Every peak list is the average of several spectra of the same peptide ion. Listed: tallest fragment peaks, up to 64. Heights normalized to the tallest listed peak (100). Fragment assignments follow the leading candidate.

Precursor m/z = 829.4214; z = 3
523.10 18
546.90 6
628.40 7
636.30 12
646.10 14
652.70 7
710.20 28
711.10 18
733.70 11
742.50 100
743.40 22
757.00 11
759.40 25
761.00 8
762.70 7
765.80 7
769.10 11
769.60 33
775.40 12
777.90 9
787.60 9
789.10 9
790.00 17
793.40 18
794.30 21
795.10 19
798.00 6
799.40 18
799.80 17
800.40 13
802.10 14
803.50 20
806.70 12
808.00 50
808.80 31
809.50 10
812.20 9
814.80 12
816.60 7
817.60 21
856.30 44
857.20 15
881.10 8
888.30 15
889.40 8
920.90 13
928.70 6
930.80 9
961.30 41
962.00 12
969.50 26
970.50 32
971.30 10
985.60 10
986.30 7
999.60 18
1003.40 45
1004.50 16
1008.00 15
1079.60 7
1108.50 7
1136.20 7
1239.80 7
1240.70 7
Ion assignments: 523.10 = y5+; 636.30 = y6+; 799.40 = y7+; 856.30 = y8+; 969.50 = y9+; 1239.80 = y12+; 742.50 = y14++; 799.80 = y15++; 920.90 = y17++; 970.50 = y18++; 646.10 = b6+; 775.40 = b7+; 888.30 = b8+; 1003.40 = b9+; 652.70 = b12++; 759.40 = b14++; 1079.60 = b20++; 628.40 = b6-H2O+; 986.30 = b9-NH3+; 857.20 = y8+ isotope; 889.40 = b8+ isotope; 1004.50 = b9+ isotope
Peptide: VGFDKVEIDPM[Oxidation]GNVLGYIGHGPR, almost certain
Modified residues: oxidation on M11 | Formula: C111H172N30O33S | Calculated mass: 2485.2424 Da | Share of listed intensity explained: 43% | Bonds covered: 13 of 22 | Protein match: Uncharacterized protein YgeY (ygeY, P65807) | Residues: 52-74 | Residues the ladder does not order: V1-K5, P10-M11, N13-V14, G19-H20, G21-R23

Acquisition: The sample was taken from Escherichia coli. MS/MS fragmentation: CID. Fragments were measured at unit resolution, so match them within 0.5 m/z.